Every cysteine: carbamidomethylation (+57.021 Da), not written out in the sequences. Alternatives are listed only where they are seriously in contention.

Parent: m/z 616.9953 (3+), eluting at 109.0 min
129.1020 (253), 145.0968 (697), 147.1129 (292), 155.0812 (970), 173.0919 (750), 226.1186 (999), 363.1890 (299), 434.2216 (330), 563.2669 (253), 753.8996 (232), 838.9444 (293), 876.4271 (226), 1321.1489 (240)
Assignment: ATAVVDRFLAELEASEK (prob. 90%)
Modifications: none; Explained intensity: 96%; Cleavages seen: 7 of 16; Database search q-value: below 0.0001
Fragment ions: y1-H2O = 129.1020; a2 = 145.0968; y1 = 147.1129; b2-H2O = 155.0812; b2 = 173.0919; b3-H2O = 226.1186; y3 = 363.1890; y4 = 434.2216; y5 = 563.2669; y13++ = 753.8996; y15++ = 838.9444; y8 = 876.4271

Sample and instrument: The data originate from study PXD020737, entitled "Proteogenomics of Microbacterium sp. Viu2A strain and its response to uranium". Sample origin: Microbacterium sp. The sample: strain: Viu2A. Digestion protease: trypsin. The mass spectrometer used for acquisition was Q Exactive HF.